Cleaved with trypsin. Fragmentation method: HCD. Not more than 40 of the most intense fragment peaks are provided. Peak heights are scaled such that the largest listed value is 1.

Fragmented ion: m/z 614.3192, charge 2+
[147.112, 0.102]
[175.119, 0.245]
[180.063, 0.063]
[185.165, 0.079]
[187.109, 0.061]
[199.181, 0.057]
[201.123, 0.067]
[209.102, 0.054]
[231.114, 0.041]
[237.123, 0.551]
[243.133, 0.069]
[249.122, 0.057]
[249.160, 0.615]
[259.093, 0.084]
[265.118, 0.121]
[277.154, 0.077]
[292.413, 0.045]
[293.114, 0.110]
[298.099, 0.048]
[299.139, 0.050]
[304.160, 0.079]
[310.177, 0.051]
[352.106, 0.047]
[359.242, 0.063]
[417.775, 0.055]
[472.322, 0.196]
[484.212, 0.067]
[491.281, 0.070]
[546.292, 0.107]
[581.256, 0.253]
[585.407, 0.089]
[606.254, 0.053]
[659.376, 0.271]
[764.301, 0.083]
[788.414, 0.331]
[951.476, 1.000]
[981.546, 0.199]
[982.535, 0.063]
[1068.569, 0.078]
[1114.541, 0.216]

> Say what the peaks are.
mz,ion
175.119,y1
243.133,int. EL
249.160,a2
259.093,int. EE
265.118,int. YE-CO
277.154,b2
293.114,int. YE
304.160,y2
546.292,y4
659.376,y5
788.414,y6
951.476,y7
1114.541,y8

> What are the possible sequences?
LYYELLEER - 0.99

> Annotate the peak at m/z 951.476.
The signal at m/z 951.476 is annotated y7: the last 7 residues (YELLEER), charge 1+.

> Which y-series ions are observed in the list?
y1, y2, y4, y5, y6, y7 and y8.